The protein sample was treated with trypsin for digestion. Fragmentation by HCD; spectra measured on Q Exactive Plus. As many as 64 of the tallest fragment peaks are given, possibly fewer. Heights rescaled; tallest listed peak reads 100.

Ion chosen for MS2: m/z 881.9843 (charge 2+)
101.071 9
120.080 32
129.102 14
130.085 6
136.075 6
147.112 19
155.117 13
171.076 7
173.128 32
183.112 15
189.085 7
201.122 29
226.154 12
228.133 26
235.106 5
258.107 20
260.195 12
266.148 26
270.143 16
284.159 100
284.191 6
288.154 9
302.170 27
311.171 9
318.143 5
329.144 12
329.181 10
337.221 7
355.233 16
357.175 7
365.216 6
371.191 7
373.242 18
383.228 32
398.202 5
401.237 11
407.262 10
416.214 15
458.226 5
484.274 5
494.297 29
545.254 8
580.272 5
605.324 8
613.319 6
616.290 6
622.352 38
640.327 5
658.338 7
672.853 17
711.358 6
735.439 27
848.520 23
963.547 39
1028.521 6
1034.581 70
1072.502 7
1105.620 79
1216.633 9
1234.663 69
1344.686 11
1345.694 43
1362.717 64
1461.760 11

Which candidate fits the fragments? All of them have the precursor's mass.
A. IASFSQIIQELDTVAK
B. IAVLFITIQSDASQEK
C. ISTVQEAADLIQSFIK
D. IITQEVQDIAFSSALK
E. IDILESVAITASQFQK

Chosen: C (ISTVQEAADLIQSFIK). Number of matched b and y ions: 2 for A, 1 for B, 17 for C, 3 for D and 1 for E.

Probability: 99%
What each peak is: y1 at 147.112 | y2 at 260.195 | y3 at 407.262 | y4 at 494.297 | y5 at 622.352 | y6 at 735.439 | y7 at 848.520 | y8 at 963.547 | y9 at 1034.581 | y10 at 1105.620 | y11 at 1234.663 | y12 at 1362.717 | b2 at 201.122 | b3 at 302.170 | b4 at 401.237 | b6 at 658.338 | b10 at 1028.521 | y1-18 at 129.102 | y1-17 at 130.085 | y5-17 at 605.324 | y12-17 at 1345.694 | y12-18^2+ at 672.853 | b2-18 at 183.112 | b3-18 at 284.159 | b4-18 at 383.228 | b6-18 at 640.327 | b7-18 at 711.358 | a2 at 173.128 | a4 at 373.242 | internal ST-18 at 171.076 | internal ST at 189.085 | internal VQ at 228.133 | internal SF at 235.106 | internal QE at 258.107 | internal STV-18 at 270.143 | internal STV at 288.154 | internal TVQ-18 at 311.171 | internal QEA at 329.144 | internal TVQ at 329.181 | internal LIQ at 355.233 | internal VQE at 357.175 | internal AADL at 371.191 | internal STVQ at 416.214 | Imm-Q at 101.071 | Imm-F at 120.080